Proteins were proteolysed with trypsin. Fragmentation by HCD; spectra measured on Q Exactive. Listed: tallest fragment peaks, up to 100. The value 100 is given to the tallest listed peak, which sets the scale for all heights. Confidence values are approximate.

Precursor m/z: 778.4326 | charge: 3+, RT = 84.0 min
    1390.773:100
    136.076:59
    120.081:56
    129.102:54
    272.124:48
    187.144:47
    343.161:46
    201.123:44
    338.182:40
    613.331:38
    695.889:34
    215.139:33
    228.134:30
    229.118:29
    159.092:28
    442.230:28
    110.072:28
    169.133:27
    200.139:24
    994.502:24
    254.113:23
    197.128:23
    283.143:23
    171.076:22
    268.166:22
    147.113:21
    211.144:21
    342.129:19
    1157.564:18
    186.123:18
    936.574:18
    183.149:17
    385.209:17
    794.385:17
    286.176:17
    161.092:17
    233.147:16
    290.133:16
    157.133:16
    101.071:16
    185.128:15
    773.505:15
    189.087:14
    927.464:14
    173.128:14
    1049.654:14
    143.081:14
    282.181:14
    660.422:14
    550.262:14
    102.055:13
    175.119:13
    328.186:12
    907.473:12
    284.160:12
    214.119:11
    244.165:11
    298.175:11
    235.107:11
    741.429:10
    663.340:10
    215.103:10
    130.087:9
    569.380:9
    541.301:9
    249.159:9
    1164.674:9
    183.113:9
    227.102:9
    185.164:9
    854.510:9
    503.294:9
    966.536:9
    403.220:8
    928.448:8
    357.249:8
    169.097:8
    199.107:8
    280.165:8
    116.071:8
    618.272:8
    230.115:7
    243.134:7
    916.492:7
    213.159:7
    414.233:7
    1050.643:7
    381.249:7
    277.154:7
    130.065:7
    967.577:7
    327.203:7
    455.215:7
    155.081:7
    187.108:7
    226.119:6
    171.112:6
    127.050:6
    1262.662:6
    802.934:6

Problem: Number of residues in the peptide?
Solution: A total of 20 residues.

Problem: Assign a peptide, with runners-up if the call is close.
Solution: TSTIVDINVPEDLYIFRPLK
Match probability: 0.99

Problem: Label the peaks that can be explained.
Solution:
ion	m/z
immonium E	102.06
immonium F	120.08
y1-H2O	129.10
y1-NH3	130.09
immonium Y	136.08
y1	147.11
a2	161.09
b2-H2O	171.08
b2	189.09
b3-H2O	272.12
b3	290.13
int INV	327.20
int IVD	328.19
int PED	342.13
int DIN	343.16
y3	357.25
b4-H2O	385.21
b4	403.22
int VDIN	442.23
int PEDL	455.22
y5	660.42
y11++	695.89
y6	773.51
y15++	916.49
y7	936.57
y8	1049.65
y9	1164.67
y11	1390.77

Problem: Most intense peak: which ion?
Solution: The identity of the m/z 1390.773 peak is y11: the last 11 residues (PEDLYIFRPLK), charge 1+.

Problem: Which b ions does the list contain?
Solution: b2, b3 and b4.